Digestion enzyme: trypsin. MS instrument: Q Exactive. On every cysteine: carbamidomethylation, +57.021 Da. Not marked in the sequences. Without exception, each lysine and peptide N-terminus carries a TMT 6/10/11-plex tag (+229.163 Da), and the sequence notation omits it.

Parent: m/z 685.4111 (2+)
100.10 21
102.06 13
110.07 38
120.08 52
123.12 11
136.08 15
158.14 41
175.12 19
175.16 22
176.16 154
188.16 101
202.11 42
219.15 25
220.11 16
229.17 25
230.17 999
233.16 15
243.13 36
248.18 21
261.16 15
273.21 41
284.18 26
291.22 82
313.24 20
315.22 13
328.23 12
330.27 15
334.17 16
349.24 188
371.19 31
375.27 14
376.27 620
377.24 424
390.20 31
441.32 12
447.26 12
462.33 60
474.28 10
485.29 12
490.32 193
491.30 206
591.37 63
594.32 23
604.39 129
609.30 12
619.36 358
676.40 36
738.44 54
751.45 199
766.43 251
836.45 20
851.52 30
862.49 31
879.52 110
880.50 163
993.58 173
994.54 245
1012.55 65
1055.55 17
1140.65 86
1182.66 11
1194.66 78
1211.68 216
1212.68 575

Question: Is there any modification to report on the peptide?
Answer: None to report.

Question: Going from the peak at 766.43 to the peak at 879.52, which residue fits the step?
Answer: The two peaks differ by 113.09; this matches leucine or isoleucine (L/I), residue mass 113.08.

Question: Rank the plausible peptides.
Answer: FLEFIDK
Estimated confidence: very high
Close rivals: none

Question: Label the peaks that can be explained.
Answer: 102.06 (imm E), 120.08 (imm F), 230.17 (whole tag), 233.16 (internal FI-28), 243.13 (internal LE), 261.16 (internal FI), 349.24 (a1), 376.27 (y1), 377.24 (b1), 390.20 (internal LEF), 462.33 (a2), 474.28 (y2-17), 490.32 (b2), 491.30 (y2), 591.37 (a3), 604.39 (y3), 619.36 (b3), 676.40 (precursor-18^2), 738.44 (a4), 751.45 (y4), 766.43 (b4), 851.52 (a5), 862.49 (y5-18), 879.52 (b5), 880.50 (y5), 993.58 (y6), 994.54 (b6)

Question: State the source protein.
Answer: 1-phosphatidylinositol-5-phosphate 4-kinase (NEMVEDRAFT_v1g237340, A7SKP4), residues 408 to 414.

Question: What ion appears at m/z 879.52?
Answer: m/z 879.52 is identified as b5, representing the first 5 residues (FLEFI), charge 1+.

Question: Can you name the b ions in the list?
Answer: b1, b2, b3, b4, b5 and b6.